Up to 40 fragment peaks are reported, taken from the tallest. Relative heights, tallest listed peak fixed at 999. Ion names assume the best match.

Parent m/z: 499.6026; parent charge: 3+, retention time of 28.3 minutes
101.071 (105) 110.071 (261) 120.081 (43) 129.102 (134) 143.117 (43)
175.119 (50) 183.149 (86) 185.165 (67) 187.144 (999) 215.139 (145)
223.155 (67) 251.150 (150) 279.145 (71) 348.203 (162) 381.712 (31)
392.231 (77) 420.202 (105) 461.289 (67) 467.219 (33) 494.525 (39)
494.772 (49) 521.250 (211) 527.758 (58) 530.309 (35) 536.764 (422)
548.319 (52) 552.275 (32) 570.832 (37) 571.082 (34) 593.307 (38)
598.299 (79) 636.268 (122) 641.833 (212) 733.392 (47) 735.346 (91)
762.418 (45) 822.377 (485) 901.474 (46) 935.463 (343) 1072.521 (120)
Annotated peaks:
175.12 y1
420.20 y4
521.25 y5
735.35 y7
822.38 y8
935.46 y9
1072.52 y10
536.76 y10²⁺
593.31 y11²⁺
641.83 y12²⁺
215.14 b2
527.76 y10-H2O²⁺
187.14 a2
223.16 IH-CO internal
251.15 IH internal
348.20 PIH internal
461.29 LPIH internal
548.32 PIHLS internal
110.07 immonium H
Best hit: TLPIHLSVDTGMGR 75% or TLPIHISVDTGMGR 20%

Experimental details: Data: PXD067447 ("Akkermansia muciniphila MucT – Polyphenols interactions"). Sample source (organism): Akkermansia muciniphila ATCC BAA-835. Sample conditions: strain: MucT (ATCC BAA-835); material: cells; medium: basal medium; treatment: vehicle control; time: 21 h. Peptides were generated by digestion with trypsin. The instrument was Orbitrap Exploris 480, and the fragmentation method was HCD.